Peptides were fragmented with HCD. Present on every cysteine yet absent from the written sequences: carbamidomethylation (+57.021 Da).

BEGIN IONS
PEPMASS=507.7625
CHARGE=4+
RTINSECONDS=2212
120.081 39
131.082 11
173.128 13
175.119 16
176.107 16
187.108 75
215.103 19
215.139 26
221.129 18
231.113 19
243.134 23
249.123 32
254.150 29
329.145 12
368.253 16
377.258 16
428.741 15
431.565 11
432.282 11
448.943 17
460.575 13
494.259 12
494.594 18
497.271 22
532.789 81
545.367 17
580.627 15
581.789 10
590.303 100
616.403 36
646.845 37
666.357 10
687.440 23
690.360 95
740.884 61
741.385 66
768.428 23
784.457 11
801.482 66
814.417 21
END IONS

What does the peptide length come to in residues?
Number of residues: 19.

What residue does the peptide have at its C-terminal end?
Arginine, written R.

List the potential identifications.
GTIEFTSIDAHNGVAPSRR
Confidence: 99%

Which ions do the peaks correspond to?
y1 = 175.119; y8^2+ = 428.741; y9^2+ = 497.271; y10^2+ = 532.789; y11^2+ = 590.303; y12^2+ = 646.845; y12^3+ = 431.565; y13^2+ = 690.360; y13^3+ = 460.575; y14^2+ = 740.884; y14^3+ = 494.259; y15^2+ = 814.417; y11-NH3^2+ = 581.789; b3-H2O = 254.150; a2 = 131.082; int(TI) = 215.139; int(FT-CO) = 221.129; int(FT-H2O) = 231.113; int(IE) = 243.134; int(FT) = 249.123; F immonium = 120.081; y14^3+ M+1 = 494.594; y14^2+ M+1 = 741.385

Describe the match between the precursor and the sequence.
The deviation from the calculated m/z of 507.7619 is +1.2 ppm.

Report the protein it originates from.
Serine/threonine-protein kinase VRK1 (VRK1, Q99986), residues 223 to 241.

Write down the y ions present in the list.
y1, y8, y9, y10, y11, y12, y13, y14 and y15.